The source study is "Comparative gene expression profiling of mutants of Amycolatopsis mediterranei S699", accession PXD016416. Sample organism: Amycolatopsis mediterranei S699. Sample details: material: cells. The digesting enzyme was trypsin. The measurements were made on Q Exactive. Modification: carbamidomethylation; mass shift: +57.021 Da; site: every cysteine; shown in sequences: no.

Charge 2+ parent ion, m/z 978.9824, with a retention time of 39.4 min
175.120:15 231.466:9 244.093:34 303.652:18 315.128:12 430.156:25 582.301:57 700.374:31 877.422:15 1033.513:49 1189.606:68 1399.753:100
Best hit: NEGEQPIGVGVGTHPYFR - probable
Formula: C87H129N25O27 | Theoretical neutral mass: 1955.9490 Da | Mass error: +0.7 ppm | Bonds covered: 8 of 17 | Neutral mass: 1955.950 Da | Order not fixed by the main ion series: N1-E2, G3-E4, P6-I7, G8-V9, G10-V11, G12-H14, P15-F17
Labelled peaks: {"175.120": "y1", "582.301": "y4", "877.422": "y7", "1033.513": "y9", "1189.606": "y11", "1399.753": "y13", "700.374": "y13 2+", "244.093": "b2", "430.156": "b4", "315.128": "internal-GEQ"}